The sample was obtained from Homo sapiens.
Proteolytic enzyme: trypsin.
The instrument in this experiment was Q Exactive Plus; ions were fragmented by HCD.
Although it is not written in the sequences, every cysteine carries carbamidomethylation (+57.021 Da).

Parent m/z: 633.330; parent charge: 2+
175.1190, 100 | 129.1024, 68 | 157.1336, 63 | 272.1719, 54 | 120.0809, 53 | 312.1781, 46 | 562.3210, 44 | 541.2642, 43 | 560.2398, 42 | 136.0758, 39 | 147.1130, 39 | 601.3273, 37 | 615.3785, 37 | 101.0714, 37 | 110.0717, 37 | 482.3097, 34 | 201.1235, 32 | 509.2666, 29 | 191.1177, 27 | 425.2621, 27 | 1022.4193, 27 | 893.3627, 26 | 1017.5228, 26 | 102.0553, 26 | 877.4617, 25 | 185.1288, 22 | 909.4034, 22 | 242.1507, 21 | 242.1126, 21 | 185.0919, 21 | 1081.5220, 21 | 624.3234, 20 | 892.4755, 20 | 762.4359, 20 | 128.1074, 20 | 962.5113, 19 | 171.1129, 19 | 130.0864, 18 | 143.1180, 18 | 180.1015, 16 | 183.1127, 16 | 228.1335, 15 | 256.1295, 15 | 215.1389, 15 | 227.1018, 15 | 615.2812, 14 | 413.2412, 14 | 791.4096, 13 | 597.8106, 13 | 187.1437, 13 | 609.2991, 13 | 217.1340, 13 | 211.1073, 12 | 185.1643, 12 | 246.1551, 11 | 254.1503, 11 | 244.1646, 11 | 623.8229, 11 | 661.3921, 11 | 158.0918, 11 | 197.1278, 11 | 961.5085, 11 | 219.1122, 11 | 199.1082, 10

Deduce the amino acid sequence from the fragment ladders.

The precursor sits at m/z 633.330 with charge 2+, so the neutral mass is 1264.645 Da.

Reading from the C-terminal end, the y series starts at water plus a proton (19.018):
y1 175.1190: +156.1012 = R
y2 312.1781: +137.0591 = H
y3 425.2621: +113.0840 = L/I
y4 562.3210: +137.0589 = H
y5 661.3921: +99.0711 = V
y6 762.4359: +101.0438 = T
y7 877.4617: +115.0258 = D
y9 1081.5220: +204.0603 = possibly G + M(+15.99)
From the end of the y ladder to the whole peptide (MH+): 184.13 = possibly A + L/I

b series read N-terminus first; origin at a proton (1.007):
b2 185.1288: +184.1215 = possibly A + L/I
b3 242.1507: +57.0219 = G

Given the precursor mass, the b ion at 242.1507 and the y ion at 877.4617 break bonds that are 147.05 apart: M(+15.99)

Reading, N- to C-terminus: [gap 184.1215]GM(+15.99)DTVHLHR (unresolved stretches are given as masses). Read L as L or I.

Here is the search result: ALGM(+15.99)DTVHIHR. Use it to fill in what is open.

AL weighs 184.121, for the gap of 184.1215.
Its calculated mass is 1264.635 Da, and the precursor gives 1264.645.

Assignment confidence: 99%
Peak annotations: 175.12 (y1) | 157.13 (a2) | 312.18 (y2) | 562.32 (y4) | 541.26 (y9++) | 601.33 (p-CH4SO++) | 110.07 (imm(H)) | 509.27 (y9-CH4SO++) | 425.26 (y3) | 1017.52 (y9-CH4SO) | 877.46 (y7) | 185.13 (b2) | 242.15 (b3) | 1081.52 (y9) | 624.32 (p-H2O++) | 762.44 (y6) | 597.81 (y10++) | 661.39 (y5) | 158.09 (y1-NH3)